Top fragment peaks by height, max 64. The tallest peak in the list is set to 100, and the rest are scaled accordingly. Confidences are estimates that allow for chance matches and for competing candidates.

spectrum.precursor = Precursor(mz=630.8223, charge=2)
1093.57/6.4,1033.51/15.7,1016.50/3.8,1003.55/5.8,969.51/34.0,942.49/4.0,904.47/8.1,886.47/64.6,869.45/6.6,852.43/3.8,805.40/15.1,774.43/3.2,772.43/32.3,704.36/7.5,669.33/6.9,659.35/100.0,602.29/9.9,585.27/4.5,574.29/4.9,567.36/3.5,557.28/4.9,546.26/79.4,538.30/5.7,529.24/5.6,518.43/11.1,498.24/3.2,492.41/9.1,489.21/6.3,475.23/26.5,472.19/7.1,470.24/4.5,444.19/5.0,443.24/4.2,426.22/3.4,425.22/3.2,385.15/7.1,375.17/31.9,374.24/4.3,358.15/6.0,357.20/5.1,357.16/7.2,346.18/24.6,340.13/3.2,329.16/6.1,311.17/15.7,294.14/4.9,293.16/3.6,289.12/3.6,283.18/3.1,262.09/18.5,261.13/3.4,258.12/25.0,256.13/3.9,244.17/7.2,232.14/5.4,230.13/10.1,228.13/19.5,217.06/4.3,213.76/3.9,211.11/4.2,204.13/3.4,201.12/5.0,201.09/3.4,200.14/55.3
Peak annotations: y2 at 232.14, y3 at 346.18, y4 at 475.23, y5 at 546.26, y6 at 659.35, y7 at 772.43, y8 at 886.47, y9 at 1033.51, b2 at 228.13, b3 at 375.17, b4 at 489.21, b5 at 602.29, y3-17 at 329.16, y5-17 at 529.24, y8-17 at 869.45, y9-64 at 969.51, y9-17 at 1016.50, b2-17 at 211.11, b3-64 at 311.17, b3-18 at 357.16, b3-17 at 358.15, b4-17 at 472.19, b5-64 at 538.30, b5-17 at 585.27, a2 at 200.14
Possible identities:
1. NLM[Oxidation]NLLAENGR: 99%
PTMs: oxidation on M3
Monoisotopic mass: 1259.6292 Da
Precursor mass error: +0.7 ppm
Matched intensity: 71%
Bond coverage: 8 of 10
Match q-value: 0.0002
Precursor neutral mass: 1259.630 Da
Specificity: one end was not made by the enzyme
Order taken from the database: N1-L2, G10-R11

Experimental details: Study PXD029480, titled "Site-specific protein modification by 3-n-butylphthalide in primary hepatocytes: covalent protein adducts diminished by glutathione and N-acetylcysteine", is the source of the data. Sample source (organism): Rattus norvegicus. Proteins were digested with trypsin. Instrument used: Q Exactive HF-X.